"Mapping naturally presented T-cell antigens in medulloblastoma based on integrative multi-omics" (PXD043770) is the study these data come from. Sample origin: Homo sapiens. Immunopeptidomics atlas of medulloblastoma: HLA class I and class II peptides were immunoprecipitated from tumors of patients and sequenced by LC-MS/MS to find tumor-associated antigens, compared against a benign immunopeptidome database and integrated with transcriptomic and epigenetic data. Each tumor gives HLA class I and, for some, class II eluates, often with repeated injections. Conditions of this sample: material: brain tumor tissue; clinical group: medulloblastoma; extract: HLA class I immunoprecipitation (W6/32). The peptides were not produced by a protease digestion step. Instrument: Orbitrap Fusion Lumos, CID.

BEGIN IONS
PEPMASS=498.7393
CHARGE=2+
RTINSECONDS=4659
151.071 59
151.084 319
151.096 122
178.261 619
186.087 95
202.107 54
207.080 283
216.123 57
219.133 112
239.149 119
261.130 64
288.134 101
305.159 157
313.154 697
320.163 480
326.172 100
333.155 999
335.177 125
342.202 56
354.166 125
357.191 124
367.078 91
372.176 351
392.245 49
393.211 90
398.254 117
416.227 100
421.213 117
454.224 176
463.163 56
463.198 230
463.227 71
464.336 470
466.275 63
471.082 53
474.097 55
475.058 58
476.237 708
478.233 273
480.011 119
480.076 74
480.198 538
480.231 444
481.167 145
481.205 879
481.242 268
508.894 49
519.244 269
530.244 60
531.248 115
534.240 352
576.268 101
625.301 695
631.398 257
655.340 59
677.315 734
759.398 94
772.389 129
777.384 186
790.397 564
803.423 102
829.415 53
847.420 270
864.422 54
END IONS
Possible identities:
* EEIFGTIGM: 0.99
Modifications: none | Calculated monoisotopic mass: 995.4634 Da | Bond coverage: 6 of 8 | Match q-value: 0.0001
Ions assigned: 207.080 y2, 320.163 y3, 354.166 b3-H2O, 372.176 b3, 421.213 y4, 478.233 y5, 519.244 b4, 576.268 b5, 625.301 y6, 677.315 b6, 772.389 b7-H2O, 790.397 b7, 829.415 b8-H2O, 847.420 b8